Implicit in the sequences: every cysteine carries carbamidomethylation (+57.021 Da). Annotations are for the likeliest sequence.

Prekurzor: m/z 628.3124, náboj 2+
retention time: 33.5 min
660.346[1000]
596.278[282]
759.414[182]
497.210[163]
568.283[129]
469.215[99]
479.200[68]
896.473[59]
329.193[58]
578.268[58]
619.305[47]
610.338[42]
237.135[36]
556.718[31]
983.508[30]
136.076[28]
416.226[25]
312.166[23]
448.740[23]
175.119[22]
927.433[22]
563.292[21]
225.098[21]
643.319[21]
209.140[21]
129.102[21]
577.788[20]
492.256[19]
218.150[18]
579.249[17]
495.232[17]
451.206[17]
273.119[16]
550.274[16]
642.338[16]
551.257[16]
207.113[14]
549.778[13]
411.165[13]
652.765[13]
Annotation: y1 +R at 175.119 | y3 +PG at 329.193 | y4 +S at 416.226 | y5 +F at 563.292 | y6 +P at 660.346 | y7 +V at 759.414 | y8 +H at 896.473 | y8^2 at 448.740 | y9 +S at 983.508 | y9^2 at 492.256 | y11^2 +GN at 577.788 | b3 +TGN at 273.119 | b5 +SH at 497.210 | b6 +V at 596.278 | b9 +PFS at 927.433 | y3-NH3 at 312.166 | y6-H2O at 642.338 | y6-NH3 at 643.319 | b5-H2O at 479.200 | b6-H2O at 578.268 | b6-NH3 at 579.249 | a5 at 469.215 | a6 at 568.283 | precursor-H2O^2 at 619.305 | internal-HV-CO at 209.140 | internal-SH at 225.098 | internal-HV at 237.135
Shortlist:
1) TGNSHVPFSPGR (prob. 99%)
Molecular formula: C54H82N18O17 | Calculated mass: 1254.6105 Da | Mass error: -0.2 ppm | Intensity explained: 91% | Backbone bonds with an ion: 9 of 11 | Protein: Acetyl-coenzyme A synthetase 1 (ACS1, O94049)

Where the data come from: Origin (species): Candida albicans. The sample: strain: SC5314; material: biofilm-derived extracellular vesicles; medium: RPMI 1640 with HEPES; time: 48 h biofilm growth. Digestion of the proteins employed trypsin. The mass spectrometer used for acquisition was Q Exactive HF.